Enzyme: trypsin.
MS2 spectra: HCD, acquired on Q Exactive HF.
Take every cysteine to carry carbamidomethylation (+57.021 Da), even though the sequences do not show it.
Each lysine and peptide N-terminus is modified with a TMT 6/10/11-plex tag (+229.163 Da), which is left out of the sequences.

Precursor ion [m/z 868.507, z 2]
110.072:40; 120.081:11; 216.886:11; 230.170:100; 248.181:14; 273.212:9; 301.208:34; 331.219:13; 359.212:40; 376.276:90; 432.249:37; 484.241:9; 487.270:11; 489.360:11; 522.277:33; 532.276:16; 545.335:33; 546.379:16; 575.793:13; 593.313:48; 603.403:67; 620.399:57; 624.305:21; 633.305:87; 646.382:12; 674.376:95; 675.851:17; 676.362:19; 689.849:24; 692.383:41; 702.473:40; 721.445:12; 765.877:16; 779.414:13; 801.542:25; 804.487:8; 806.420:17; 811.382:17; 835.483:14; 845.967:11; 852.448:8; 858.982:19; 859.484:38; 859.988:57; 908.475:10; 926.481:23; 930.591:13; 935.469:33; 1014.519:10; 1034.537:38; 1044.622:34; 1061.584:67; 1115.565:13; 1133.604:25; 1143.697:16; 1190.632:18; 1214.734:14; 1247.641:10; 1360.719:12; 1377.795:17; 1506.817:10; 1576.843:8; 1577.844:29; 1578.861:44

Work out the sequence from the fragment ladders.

The neutral mass is 1734.999 Da for the 2+ precursor at m/z 868.507.

Reading the y ions from the C-terminus, with water plus a proton (19.018) as the start:
y1 376.276: +357.258 = K(+229.16)
y2 489.360: +113.084 = L/I
y3 546.379: +57.019 = G
y4 603.403: +57.024 = G
y5 702.473: +99.070 = V
y6 801.542: +99.069 = V
y7 930.591: +129.049 = E
y8 1044.622: +114.031 = N
y9 1143.697: +99.075 = V
y10 1214.734: +71.037 = A
y11 1377.795: +163.061 = Y
Going from the last y ion to the whole peptide (MH+): 358.21 = E with the terminal +229.16

The b series is read from the N-terminus and starts from a proton (1.007):
b1 359.212: +358.205 = E with the terminal +229.16
b2 522.277: +163.065 = Y
b3 593.313: +71.036 = A
b4 692.383: +99.070 = V
b5 806.420: +114.037 = N
b6 935.469: +129.049 = E
b7 1034.537: +99.068 = V
b8 1133.604: +99.067 = V
b9 1190.632: +57.028 = G
b10 1247.641: +57.009 = G
b11 1360.719: +113.078 = L/I
Delta (MH+ - H2O - last b): 357.28 = K(+229.16)

Match: EYAVNEVVGGIK, calculated mass 1734.992 Da. Caveat: nothing in these steps tells L from I.

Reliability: 99%
Peak identities:
230.170 intact tag
331.219 a1
359.212 b1
376.276 y1
489.360 y2
522.277 b2
546.379 y3
593.313 b3
603.403 y4
674.376 b4-18
692.383 b4
702.473 y5
801.542 y6
806.420 b5
859.988 prec-17^2
930.591 y7
935.469 b6
1034.537 b7
1044.622 y8
1133.604 b8
1143.697 y9
1190.632 b9
1214.734 y10
1247.641 b10
1360.719 b11
1377.795 y11